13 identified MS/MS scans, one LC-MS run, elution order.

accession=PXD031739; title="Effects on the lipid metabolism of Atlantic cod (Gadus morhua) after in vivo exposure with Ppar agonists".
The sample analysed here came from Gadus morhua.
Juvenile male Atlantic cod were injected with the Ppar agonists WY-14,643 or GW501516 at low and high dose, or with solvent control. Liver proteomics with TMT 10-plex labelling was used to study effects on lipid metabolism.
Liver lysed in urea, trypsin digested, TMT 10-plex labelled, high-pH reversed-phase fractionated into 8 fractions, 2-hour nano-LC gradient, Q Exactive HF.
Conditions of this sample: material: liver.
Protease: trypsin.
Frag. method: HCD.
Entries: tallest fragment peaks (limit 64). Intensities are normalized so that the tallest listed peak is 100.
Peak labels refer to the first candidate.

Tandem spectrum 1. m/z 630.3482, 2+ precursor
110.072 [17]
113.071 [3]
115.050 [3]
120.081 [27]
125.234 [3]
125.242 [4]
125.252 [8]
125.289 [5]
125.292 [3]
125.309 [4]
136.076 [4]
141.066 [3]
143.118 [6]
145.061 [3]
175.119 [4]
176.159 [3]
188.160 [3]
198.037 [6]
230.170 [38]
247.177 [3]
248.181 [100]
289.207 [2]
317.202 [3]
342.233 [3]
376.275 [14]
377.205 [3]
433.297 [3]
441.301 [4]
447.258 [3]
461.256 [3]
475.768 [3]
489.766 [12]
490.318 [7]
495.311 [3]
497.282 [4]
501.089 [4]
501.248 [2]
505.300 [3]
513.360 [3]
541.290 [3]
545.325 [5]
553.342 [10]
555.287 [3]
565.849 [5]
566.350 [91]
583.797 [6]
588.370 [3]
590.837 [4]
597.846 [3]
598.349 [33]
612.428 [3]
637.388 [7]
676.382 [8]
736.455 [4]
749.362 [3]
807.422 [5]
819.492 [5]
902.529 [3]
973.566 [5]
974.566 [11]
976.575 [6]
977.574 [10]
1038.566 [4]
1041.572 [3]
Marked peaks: y1 +K[+229.1629] = 376.275, y2 +G = 433.297, y3 +G = 490.318, y4 +F = 637.388, y5 +V = 736.455, b1 +[+229.1629]-M[+15.9949] = 377.205, y6-CH4SO = 819.492, prec-CH4SO++ = 598.349, immonium F = 120.081, cleaved tag = 230.170
Sequence: [+229.1629]-M[+15.9949]M[+15.9949]VFGGK[+229.1629]
Reliability: high, 90%
Calculated mass: 1258.6819 Da | Bond coverage: 6 of 6

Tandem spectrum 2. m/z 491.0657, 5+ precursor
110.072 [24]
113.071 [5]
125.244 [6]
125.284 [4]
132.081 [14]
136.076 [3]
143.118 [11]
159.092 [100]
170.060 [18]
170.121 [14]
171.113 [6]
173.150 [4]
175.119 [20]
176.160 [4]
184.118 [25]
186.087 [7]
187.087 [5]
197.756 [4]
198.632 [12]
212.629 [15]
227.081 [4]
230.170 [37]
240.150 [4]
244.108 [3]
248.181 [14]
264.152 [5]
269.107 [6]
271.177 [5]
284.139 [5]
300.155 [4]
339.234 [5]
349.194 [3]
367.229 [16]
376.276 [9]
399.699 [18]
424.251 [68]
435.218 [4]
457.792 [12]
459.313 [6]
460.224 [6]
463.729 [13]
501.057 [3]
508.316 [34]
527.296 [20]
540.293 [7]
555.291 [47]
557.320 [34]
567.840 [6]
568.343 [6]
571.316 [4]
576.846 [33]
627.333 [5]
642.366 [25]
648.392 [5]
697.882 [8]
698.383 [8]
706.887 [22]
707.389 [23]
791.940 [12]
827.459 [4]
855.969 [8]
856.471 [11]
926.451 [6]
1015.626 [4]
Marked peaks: y1 +R = 175.119, y4 +PWV = 557.320, y5++ +K[+229.1629] = 457.792, y6 +T = 1015.626, y6++ = 508.316, y7++ +H = 576.846, y8++ +M = 642.366, y9++ +E = 706.887, y11++ +GL = 791.940, y12++ +A = 827.459, y13++ +G = 855.969, b1 +[+229.1629]-H = 367.229, b1++ = 184.118, b2 +G = 424.251, b2++ = 212.629, b3 +M = 555.291, b5++ +WG = 399.699, b6++ +A = 435.218, b7 +G = 926.451, b7++ = 463.729, y4-NH3 = 540.293, y7-H2O++ = 567.840, y9-H2O++ = 697.882, a1 = 339.234, a3 = 527.296, int. GL-CO = 143.118, int. GL = 171.113, int. GAG = 186.087, int. WG = 244.108, int. MH = 269.107, int. PW = 284.139, int. GLE = 300.155, int. TK[+229.1629] = 459.313, immonium H = 110.072, immonium W = 159.092, cleaved tag = 230.170, y7-H2O++ M+1 = 568.343, y9-H2O++ M+1 = 698.383, y9++ M+1 = 707.389, y13++ M+1 = 856.471
Sequence: [+229.1629]-HGMWGAGLEMHTK[+229.1629]PWVR
Reliability: very high, 99%
Calculated mass: 2450.2869 Da | Bond coverage: 14 of 16

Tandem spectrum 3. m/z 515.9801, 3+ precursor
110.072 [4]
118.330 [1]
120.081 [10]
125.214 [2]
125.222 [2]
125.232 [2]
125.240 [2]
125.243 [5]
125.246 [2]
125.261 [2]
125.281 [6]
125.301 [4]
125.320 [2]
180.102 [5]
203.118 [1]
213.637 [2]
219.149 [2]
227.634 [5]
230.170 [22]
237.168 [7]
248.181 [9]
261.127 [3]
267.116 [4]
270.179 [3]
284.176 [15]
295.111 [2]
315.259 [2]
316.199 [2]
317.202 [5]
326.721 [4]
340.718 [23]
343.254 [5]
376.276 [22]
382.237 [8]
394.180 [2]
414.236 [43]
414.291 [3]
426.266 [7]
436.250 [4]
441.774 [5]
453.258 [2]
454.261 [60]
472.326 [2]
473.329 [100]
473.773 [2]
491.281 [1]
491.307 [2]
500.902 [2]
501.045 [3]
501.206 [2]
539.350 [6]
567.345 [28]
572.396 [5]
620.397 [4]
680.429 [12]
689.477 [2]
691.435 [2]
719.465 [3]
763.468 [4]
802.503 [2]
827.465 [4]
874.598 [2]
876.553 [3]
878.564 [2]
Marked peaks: y1 +K[+229.1629] = 376.276, y2 +P = 473.329, y2++ = 237.168, y3 +V = 572.396, y4 +F = 719.465, b1 +[+229.1629]-S = 317.202, b2 +H = 454.261, b2++ = 227.634, b3 +I = 567.345, b3++ = 284.176, b4 +L = 680.429, b4++ = 340.718, b5 +M[+15.9949] = 827.465, b5++ = 414.236, y5-CH4SO = 802.503, b2-H2O = 436.250, b5-CH4SO = 763.468, a2 = 426.266, a3 = 539.350, int. LM[+15.9949] = 261.127, int. M[+15.9949]F-CO = 267.116, int. M[+15.9949]F = 295.111, int. M[+15.9949]FV = 394.180, immonium H = 110.072, immonium F = 120.081, cleaved tag = 230.170
Sequence: [+229.1629]-SHILM[+15.9949]FVPK[+229.1629]
Reliability: very high, 99%
Calculated mass: 1544.9155 Da | Bond coverage: 8 of 8

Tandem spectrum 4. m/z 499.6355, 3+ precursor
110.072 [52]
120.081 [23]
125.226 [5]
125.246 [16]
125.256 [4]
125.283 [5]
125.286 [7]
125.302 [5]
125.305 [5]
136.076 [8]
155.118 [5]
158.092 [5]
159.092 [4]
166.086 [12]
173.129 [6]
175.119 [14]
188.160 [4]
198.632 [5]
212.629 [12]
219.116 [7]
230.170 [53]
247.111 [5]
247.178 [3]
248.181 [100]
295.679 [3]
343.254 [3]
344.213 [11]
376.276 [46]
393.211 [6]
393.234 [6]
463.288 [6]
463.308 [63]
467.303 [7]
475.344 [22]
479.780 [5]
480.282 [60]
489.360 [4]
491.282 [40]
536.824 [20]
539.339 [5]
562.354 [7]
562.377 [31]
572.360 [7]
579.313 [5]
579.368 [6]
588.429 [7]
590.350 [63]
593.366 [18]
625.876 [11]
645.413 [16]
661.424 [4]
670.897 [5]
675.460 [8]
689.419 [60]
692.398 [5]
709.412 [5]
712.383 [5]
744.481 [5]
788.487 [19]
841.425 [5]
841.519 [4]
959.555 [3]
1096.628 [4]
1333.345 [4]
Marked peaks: y1 +K[+229.1629] = 376.276, y2 +S = 463.308, y3 +V = 562.377, y4 +M[+15.9949] = 709.412, b1 +[+229.1629]-N = 344.213, b2 +F = 491.282, b3 +V = 590.350, b4 +V = 689.419, b5 +V = 788.487, y4-CH4SO = 645.413, y5-CH4SO = 744.481, a2 = 463.288, a3 = 562.354, a4 = 661.424, immonium F = 120.081, cleaved tag = 230.170
Sequence: [+229.1629]-NFVVVM[+15.9949]VSK[+229.1629]
Reliability: very high, 99%
Calculated mass: 1495.8838 Da | Bond coverage: 8 of 8

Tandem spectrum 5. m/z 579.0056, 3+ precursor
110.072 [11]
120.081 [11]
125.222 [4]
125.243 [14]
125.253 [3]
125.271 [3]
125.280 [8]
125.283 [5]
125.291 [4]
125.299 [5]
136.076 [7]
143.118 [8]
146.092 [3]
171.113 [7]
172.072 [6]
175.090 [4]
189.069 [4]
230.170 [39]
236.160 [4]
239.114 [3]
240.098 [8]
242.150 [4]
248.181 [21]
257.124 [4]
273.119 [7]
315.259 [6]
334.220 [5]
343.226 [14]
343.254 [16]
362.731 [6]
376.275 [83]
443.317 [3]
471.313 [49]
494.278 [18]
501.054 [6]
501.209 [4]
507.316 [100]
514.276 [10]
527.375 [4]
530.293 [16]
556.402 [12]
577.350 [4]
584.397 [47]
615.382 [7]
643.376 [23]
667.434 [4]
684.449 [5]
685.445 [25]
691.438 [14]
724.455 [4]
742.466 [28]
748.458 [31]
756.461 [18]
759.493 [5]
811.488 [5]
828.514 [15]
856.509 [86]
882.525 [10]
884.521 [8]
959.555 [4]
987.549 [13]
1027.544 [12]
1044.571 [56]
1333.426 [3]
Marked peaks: y1 +K[+229.1629] = 376.275, y2 +M = 507.316, y4 +LA = 691.438, y5 +G = 748.458, b1 +[+229.1629]-L = 343.254, b2 +Q = 471.313, b3 +I = 584.397, b4 +T = 685.445, b5 +G = 742.466, b6 +N = 856.509, b7 +M = 987.549, b8 +G = 1044.571, b4-H2O = 667.434, b5-H2O = 724.455, b8-NH3 = 1027.544, a1 = 315.259, a2 = 443.317, a3 = 556.402, a6 = 828.514, a7 = 959.555, int. GL-CO = 143.118, int. GL = 171.113, int. GN = 172.072, int. MG = 189.069, int. QI = 242.150, int. TGN = 273.119, cleaved tag = 230.170
Sequence: [+229.1629]-LQITGNMGLAMK[+229.1629]
Reliability: very high, 99%
Calculated mass: 1733.9938 Da | Bond coverage: 10 of 11

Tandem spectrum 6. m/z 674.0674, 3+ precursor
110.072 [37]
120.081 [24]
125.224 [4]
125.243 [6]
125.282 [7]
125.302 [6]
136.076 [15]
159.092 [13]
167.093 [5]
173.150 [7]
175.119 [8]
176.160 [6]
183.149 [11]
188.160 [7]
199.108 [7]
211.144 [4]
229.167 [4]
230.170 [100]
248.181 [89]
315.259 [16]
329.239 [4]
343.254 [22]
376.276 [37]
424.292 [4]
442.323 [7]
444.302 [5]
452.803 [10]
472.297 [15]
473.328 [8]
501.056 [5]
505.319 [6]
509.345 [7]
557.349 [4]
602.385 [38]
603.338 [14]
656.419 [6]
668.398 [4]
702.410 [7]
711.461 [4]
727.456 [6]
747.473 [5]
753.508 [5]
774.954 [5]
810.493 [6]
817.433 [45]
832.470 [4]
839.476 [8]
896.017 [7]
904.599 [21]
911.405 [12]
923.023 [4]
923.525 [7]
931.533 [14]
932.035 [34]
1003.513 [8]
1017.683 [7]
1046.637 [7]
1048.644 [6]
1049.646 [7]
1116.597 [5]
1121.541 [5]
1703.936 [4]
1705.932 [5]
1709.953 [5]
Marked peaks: y1 +K[+229.1629] = 376.276, y3++ +NK[+229.1629] = 424.292, y4 +G = 904.599, y4++ = 452.803, y5 +L = 1017.683, y5++ = 509.345, y6++ +W = 602.385, y9++ +MVD = 774.954, y10++ +E = 839.476, b1 +[+229.1629]-I = 343.254, b2 +E = 472.297, b3 +M = 603.338, b4 +V = 702.410, b5 +D = 817.433, b6 +W = 1003.513, b7 +L = 1116.597, a1 = 315.259, a2 = 444.302, prec-NH3+++ = 668.398, immonium W = 159.092, cleaved tag = 230.170
Sequence: [+229.1629]-IEMVDWLGNK[+229.1629]K[+229.1629]
Reliability: very high, 99%
Calculated mass: 2019.1796 Da | Bond coverage: 9 of 10

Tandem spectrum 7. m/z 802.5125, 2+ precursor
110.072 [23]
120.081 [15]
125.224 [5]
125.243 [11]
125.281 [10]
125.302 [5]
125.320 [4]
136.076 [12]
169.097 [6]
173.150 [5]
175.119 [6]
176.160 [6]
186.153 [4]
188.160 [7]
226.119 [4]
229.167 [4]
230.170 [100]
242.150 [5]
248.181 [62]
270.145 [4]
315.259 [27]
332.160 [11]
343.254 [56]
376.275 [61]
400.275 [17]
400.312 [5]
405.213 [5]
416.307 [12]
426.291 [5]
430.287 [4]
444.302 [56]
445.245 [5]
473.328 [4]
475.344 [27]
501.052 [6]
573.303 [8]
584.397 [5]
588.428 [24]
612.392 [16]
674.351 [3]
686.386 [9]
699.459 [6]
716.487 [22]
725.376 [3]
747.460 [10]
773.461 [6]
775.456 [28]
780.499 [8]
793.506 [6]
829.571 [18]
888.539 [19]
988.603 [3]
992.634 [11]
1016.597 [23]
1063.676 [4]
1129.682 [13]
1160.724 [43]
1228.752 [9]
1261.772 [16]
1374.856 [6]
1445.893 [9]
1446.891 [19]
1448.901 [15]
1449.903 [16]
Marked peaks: y1 +K[+229.1629] = 376.275, y2 +V = 475.344, y3 +L = 588.428, y4 +Q = 716.487, y5 +L = 829.571, y6 +Y = 992.634, y7 +A = 1063.676, y8 +P = 1160.724, y9 +T = 1261.772, b1 +[+229.1629]-L = 343.254, b2 +T = 444.302, b4 +PA = 612.392, b5 +Y = 775.456, b6 +L = 888.539, b7 +Q = 1016.597, b8 +L = 1129.682, b9 +V = 1228.752, y4-NH3 = 699.459, b2-H2O = 426.291, a1 = 315.259, a2 = 416.307, a4 = 584.397, a5 = 747.460, a7 = 988.603, prec-H2O++ = 793.506, int. PA = 169.097, int. LQ = 242.150, int. TPA = 270.145, int. PAY = 332.160, int. YLQ = 405.213, int. PAYL = 445.245, int. PAYLQ = 573.303, int. PAYLQL = 686.386, immonium Y = 136.076, cleaved tag = 230.170
Sequence: [+229.1629]-LTPAYLQLVK[+229.1629]
Reliability: very high, 99%
Calculated mass: 1603.0115 Da | Bond coverage: 9 of 9

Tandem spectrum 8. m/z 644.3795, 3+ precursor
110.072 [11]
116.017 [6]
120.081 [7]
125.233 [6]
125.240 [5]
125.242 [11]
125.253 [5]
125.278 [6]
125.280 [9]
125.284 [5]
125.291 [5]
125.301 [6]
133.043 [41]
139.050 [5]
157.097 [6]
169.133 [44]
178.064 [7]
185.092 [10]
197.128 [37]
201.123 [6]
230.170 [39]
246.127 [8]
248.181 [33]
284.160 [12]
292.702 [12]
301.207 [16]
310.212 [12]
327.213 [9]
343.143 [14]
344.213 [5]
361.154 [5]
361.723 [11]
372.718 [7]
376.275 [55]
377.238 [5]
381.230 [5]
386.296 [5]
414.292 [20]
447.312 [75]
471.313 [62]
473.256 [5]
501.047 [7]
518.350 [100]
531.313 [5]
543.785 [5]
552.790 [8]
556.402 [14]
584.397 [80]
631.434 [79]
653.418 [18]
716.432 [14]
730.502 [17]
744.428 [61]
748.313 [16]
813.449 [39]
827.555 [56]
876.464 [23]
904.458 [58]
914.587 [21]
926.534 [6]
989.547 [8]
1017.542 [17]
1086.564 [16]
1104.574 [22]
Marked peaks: y1 +K[+229.1629] = 376.275, y2 +A = 447.312, y3 +A = 518.350, y4 +L = 631.434, y5 +V = 730.502, y6 +P = 827.555, y7 +S = 914.587, b1 +[+229.1629]-A = 301.207, b2 +I = 414.292, b3 +G = 471.313, b4 +L = 584.397, b5 +C[+57.0215] = 744.428, b6 +C[+57.0215] = 904.458, b7 +I = 1017.542, b8 +S = 1104.574, b8-H2O = 1086.564, a2 = 386.296, a4 = 556.402, a5 = 716.432, a6 = 876.464, a7 = 989.547, int. SP-CO = 157.097, int. PV-CO = 169.133, int. SP = 185.092, int. PV = 197.128, int. IS = 201.123, int. SPV = 284.160, int. PVL = 310.212, int. C[+57.0215]IS-H2O = 343.143, int. C[+57.0215]IS = 361.154, immonium C(cam) = 133.043, cleaved tag = 230.170
Sequence: [+229.1629]-AIGLC[+57.0215]C[+57.0215]ISPVLAAK[+229.1629]
Reliability: very high, 99%
Calculated mass: 1930.1150 Da | Bond coverage: 13 of 13

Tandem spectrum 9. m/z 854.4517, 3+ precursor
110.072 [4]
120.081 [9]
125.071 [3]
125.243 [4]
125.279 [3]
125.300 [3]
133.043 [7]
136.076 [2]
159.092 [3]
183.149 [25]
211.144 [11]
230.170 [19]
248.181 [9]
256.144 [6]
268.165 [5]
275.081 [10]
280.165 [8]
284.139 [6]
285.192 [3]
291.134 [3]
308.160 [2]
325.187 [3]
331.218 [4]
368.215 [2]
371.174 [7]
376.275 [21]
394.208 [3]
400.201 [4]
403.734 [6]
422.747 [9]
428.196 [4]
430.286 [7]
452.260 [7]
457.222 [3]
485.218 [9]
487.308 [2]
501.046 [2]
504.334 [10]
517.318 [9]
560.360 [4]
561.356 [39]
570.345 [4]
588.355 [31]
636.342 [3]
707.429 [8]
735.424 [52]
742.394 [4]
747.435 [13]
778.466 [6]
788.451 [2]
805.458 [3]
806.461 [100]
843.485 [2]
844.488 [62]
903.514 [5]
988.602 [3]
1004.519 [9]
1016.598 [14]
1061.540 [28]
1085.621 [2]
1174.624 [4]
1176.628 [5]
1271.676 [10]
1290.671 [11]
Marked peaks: y1 +K[+229.1629] = 376.275, y2 +Q = 504.334, y3 +G = 561.356, y4 +W = 747.435, y5 +P = 844.488, y5++ = 422.747, y6 +C[+57.0215] = 1004.519, y7 +G = 1061.540, y8 +I = 1174.624, y9 +P = 1271.676, y9++ = 636.342, b1 +[+229.1629]-T = 331.218, b2 +V = 430.286, b3 +S = 517.318, b4 +A = 588.355, b5 +F = 735.424, b6 +A = 806.461, b7 +P = 903.514, b8 +I = 1016.598, b9 +C[+57.0215] = 1176.628, b10 +N = 1290.671, y2-NH3 = 487.308, b4-H2O = 570.345, b6-H2O = 788.451, a4 = 560.360, a5 = 707.429, a6 = 778.466, a8 = 988.602, int. PI-CO = 183.149, int. PI = 211.144, int. PW-CO = 256.144, int. PIG = 268.165, int. C[+57.0215]N = 275.081, int. PW = 284.139, int. NPI = 325.187, int. PIC[+57.0215] = 371.174, int. PIGC[+57.0215] = 428.196, int. PIC[+57.0215]N = 485.218, immonium F = 120.081, immonium C(cam) = 133.043, immonium W = 159.092, cleaved tag = 230.170
Sequence: [+229.1629]-TVSAFAPIC[+57.0215]NPIGC[+57.0215]PWGQK[+229.1629]
Reliability: very high, 99%
Calculated mass: 2560.3336 Da | Bond coverage: 18 of 18

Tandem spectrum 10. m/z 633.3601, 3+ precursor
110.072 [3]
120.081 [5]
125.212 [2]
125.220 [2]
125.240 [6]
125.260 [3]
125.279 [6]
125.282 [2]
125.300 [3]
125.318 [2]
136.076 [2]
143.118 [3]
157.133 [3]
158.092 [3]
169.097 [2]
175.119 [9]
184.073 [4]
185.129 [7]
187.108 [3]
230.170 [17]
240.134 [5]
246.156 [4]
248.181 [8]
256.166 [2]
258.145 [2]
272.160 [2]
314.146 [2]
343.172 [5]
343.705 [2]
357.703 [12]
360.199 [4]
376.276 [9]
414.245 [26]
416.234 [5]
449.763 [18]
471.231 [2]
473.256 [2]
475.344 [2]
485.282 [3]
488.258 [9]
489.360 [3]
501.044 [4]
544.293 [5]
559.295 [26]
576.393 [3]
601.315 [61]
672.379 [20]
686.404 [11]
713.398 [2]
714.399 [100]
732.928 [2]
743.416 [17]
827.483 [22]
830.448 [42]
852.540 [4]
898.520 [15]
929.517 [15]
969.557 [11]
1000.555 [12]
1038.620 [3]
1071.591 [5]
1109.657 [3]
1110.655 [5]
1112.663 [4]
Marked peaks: y1 +R = 175.119, y2 +A = 246.156, y3 +N = 360.199, y4 +Q = 488.258, y5 +A = 559.295, y6 +L = 672.379, y7 +A = 743.416, y8 +S = 830.448, y9 +V = 929.517, y10 +A = 1000.555, y11 +A = 1071.591, b2 +[+229.1629]-AD = 416.234, b3 +G = 473.256, b4 +A = 544.293, b5 +G = 601.315, b6 +I = 714.399, b7 +L = 827.483, b8 +A = 898.520, b9 +A = 969.557, y1-NH3 = 158.092, y3-NH3 = 343.172, y4-NH3 = 471.231, a6 = 686.404, int. LA-CO = 157.133, int. VS-H2O = 169.097, int. LA = 185.129, int. VS = 187.108, int. AVS-H2O = 240.134, int. LAA = 256.166, int. AVS = 258.145, int. SAL = 272.160, int. AQN = 314.146, cleaved tag = 230.170
Sequence: [+229.1629]-ADGAGILAAVSALAQNAR
Reliability: very high, 99%
Calculated mass: 1897.0584 Da | Bond coverage: 16 of 17

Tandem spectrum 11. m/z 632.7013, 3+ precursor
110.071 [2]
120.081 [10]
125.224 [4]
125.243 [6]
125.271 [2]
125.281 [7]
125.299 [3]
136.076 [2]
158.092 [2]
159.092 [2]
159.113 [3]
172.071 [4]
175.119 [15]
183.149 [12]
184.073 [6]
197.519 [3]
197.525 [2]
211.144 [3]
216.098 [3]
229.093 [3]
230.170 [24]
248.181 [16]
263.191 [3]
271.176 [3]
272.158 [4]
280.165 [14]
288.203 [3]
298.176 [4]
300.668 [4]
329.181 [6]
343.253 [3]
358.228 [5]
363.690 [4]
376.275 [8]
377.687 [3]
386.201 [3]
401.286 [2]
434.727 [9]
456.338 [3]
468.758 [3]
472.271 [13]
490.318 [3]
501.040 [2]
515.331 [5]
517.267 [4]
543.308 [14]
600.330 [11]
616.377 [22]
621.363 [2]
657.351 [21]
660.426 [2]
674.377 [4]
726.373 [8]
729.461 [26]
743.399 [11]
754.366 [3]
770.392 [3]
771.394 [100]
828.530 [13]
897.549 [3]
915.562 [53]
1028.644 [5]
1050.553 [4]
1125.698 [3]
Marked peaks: y1 +R = 175.119, y2 +L = 288.203, y3 +L = 401.286, y4 +N = 515.331, y5 +T = 616.377, y6 +L = 729.461, y7 +V = 828.530, y8 +S = 915.562, y9 +L = 1028.644, y10 +P = 1125.698, b1 +[+229.1629]-Q = 358.228, b2 +N = 472.271, b3 +A = 543.308, b4 +G = 600.330, b5 +G = 657.351, b6 +N = 771.394, y1-NH3 = 158.092, y2-NH3 = 271.176, y8-H2O = 897.549, b6-NH3 = 754.366, b9-H2O = 1050.553, a6 = 743.399, int. GN = 172.071, int. PL-CO = 183.149, int. PL = 211.144, int. TN = 216.098, int. GGN = 229.093, int. PLS-H2O = 280.165, int. PLS = 298.176, int. LTN = 329.181, cleaved tag = 230.170
Sequence: [+229.1629]-QNAGGNPLSVLTNLLR
Reliability: very high, 99%
Calculated mass: 1895.0791 Da | Bond coverage: 15 of 15

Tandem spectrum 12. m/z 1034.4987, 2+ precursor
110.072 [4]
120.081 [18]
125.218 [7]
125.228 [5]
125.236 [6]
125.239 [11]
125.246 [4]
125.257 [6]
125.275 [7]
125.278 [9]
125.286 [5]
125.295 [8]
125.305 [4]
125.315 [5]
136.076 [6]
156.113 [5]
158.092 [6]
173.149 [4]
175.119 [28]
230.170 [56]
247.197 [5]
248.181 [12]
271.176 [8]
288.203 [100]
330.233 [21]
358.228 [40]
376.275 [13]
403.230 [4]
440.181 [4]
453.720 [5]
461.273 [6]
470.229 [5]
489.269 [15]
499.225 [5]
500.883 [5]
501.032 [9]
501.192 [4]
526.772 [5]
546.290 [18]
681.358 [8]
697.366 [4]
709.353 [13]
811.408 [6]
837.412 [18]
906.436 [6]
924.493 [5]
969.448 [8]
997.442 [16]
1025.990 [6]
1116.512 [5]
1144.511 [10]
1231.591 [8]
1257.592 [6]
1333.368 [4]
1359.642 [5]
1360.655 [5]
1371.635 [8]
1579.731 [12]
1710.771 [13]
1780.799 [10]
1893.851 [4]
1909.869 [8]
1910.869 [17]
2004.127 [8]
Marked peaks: y1 +R = 175.119, y2 +L = 288.203, y3 +D = 403.230, y5 +FF = 697.366, y6 +N = 811.408, y7 +L = 924.493, y9 +C[+57.0215]F = 1231.591, y10 +Q = 1359.642, y12 +GY = 1579.731, y13 +M = 1710.771, b1 +[+229.1629]-Q = 358.228, b2 +M = 489.269, b3 +G = 546.290, b4 +Y = 709.353, b5 +Q = 837.412, b6 +C[+57.0215] = 997.442, b7 +F = 1144.511, b8 +L = 1257.592, b9 +N = 1371.635, b12 +FFD = 1780.799, y1-NH3 = 158.092, y2-NH3 = 271.176, a1 = 330.233, a2 = 461.273, a4 = 681.358, a6 = 969.448, a7 = 1116.512, prec-NH3++ = 1025.990, immonium F = 120.081, immonium Y = 136.076, cleaved tag = 230.170, y10 M+1 = 1360.655
Sequence: [+229.1629]-QMGYQC[+57.0215]FLNFFDLR
Reliability: very high, 99%
Calculated mass: 2066.9909 Da | Bond coverage: 12 of 13

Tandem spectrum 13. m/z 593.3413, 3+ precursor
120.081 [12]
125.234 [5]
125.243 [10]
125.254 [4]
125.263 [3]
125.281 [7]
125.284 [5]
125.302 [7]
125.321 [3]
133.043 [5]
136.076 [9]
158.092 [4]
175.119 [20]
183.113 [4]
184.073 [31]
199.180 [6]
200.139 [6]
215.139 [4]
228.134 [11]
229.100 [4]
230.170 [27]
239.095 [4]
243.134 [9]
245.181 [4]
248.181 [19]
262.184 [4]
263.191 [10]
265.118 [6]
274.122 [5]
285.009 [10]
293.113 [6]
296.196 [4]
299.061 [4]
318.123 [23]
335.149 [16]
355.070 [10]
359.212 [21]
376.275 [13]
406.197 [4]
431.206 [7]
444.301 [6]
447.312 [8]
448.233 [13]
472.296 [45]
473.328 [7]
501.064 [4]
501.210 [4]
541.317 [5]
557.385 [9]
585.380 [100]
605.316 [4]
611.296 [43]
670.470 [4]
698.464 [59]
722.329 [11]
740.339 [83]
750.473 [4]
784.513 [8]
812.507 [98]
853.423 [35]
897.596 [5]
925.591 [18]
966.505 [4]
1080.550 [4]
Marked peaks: y1 +R = 175.119, y2 +C[+57.0215] = 335.149, y3 +L = 448.233, y4 +Y = 611.296, y5 +E = 740.339, y6 +I = 853.423, y7 +L = 966.505, y8 +N = 1080.550, b1 +[+229.1629]-E = 359.212, b2 +L = 472.296, b3 +L = 585.380, b4 +L = 698.464, b5 +N = 812.507, b6 +L = 925.591, y1-NH3 = 158.092, y2-NH3 = 318.123, y3-NH3 = 431.206, y5-H2O = 722.329, a2 = 444.301, a3 = 557.385, a4 = 670.470, a5 = 784.513, a6 = 897.596, int. LN-CO = 200.139, int. IE-CO = 215.139, int. LN = 228.134, int. IE = 243.134, int. EY-CO = 265.118, int. LC[+57.0215] = 274.122, int. EY = 293.113, int. IEY = 406.197, immonium C(cam) = 133.043, immonium Y = 136.076, cleaved tag = 230.170
Sequence: [+229.1629]-ELLLNLIEYLC[+57.0215]R
Reliability: very high, 99%
Calculated mass: 1777.0011 Da | Bond coverage: 11 of 11